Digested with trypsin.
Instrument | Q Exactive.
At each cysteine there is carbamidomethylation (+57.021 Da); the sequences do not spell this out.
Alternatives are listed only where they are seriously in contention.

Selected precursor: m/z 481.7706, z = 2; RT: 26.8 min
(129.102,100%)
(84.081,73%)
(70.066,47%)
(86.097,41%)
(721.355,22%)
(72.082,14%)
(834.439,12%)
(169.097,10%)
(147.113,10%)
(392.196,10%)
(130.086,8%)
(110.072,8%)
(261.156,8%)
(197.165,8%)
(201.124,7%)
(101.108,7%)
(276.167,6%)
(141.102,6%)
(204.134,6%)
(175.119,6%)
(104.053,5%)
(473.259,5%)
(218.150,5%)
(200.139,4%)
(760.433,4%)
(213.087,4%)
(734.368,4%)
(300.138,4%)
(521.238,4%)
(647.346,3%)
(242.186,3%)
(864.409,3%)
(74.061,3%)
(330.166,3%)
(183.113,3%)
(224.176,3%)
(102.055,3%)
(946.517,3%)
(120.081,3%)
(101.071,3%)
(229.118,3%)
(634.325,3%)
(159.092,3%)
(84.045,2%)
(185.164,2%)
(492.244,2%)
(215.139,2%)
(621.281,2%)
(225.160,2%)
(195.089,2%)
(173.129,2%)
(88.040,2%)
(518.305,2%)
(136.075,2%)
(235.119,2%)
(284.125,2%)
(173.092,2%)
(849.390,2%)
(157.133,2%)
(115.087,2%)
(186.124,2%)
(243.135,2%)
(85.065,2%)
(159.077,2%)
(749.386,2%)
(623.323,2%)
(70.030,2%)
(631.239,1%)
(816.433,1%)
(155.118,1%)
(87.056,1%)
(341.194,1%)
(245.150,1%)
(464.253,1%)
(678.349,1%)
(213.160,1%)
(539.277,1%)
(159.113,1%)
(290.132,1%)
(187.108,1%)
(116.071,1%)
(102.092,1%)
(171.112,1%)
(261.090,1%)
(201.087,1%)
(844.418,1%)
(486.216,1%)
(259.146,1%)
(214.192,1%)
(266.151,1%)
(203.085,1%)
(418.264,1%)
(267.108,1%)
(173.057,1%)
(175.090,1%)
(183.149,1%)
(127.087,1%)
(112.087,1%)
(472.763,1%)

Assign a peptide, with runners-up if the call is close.
KLSLEMGGK
Chance of being right: 0.99

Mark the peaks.
mz,ion
129.102,y1-H2O
84.081,Imm-K-NH3
86.097,Imm-L/I
721.355,y7
834.439,y8
147.113,y1
392.196,y4
130.086,y1-NH3
261.156,y3
101.108,a1
204.134,y2
104.053,Imm-M
473.259,parent-NH3++
521.238,y5
242.186,b2
330.166,int(SLE)
224.176,b2-H2O
102.055,Imm-E
634.325,y6
84.045,Imm-E-H2O
225.160,b2-NH3
186.124,y2-H2O
816.433,b8
187.108,y2-NH3
214.192,a2
472.763,parent-H2O++
Likely co-fragmented peptide: AKPAMWIENTKR (3+), giving y1 175.119, b2 200.139, y4 518.305, y5 647.346, y6 760.433, y7 946.517